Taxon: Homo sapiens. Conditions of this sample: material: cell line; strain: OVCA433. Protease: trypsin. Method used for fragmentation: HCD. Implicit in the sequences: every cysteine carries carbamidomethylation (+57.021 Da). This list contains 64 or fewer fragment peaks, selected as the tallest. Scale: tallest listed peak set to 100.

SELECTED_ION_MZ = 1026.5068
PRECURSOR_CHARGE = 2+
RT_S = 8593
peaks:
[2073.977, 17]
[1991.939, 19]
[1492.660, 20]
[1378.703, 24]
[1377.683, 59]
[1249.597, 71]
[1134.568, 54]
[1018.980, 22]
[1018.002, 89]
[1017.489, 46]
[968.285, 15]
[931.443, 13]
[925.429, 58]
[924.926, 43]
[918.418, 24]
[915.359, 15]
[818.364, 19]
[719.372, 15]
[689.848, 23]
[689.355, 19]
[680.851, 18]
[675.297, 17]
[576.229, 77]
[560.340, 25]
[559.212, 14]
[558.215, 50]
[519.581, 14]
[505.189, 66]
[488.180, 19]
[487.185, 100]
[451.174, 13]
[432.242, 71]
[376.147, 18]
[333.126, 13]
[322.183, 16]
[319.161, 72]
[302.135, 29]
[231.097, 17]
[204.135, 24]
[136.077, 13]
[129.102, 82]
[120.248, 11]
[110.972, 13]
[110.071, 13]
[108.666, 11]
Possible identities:
1) [Gln->pyro-Glu]-QYTEAVKDCTEALKLDGK: very high, 99%
Modified residues: cyclisation to pyroglutamate on the N-terminus; Formula: C88H142N22O32S; Calculated monoisotopic mass: 2050.9881 Da; Mass error: +5.3 ppm; Explained intensity: 79%; Cleavages seen: 10 of 17; Source protein: Mitochondrial import receptor subunit TOM34 (TOMM34, Q15785); Position in protein: 242-259; Observed mass: 2050.999 Da
Peaks accounted for: 129.10: y(1)-H2O, 136.08: Imm-Y, 204.14: y(2), 231.10: int TE, 302.14: y(3)-NH3, 319.16: y(3), 376.15: b(3), 432.24: y(4), 487.19: b(4)-H2O, 505.19: b(4), 558.22: b(5)-H2O, 559.21: b(5)-NH3, 560.34: y(5), 576.23: b(5), 675.30: b(6), 680.85: y(12)-NH3 2+, 689.36: y(12) 2+, 918.42: b(8), 924.93: b(16) 2+, 925.43: b(16) 2+ isotope, 1017.49: precursor-H2O 2+, 1018.00: precursor-NH3 2+, 1134.57: y(10), 1249.60: y(11), 1377.68: y(12), 1492.66: b(13)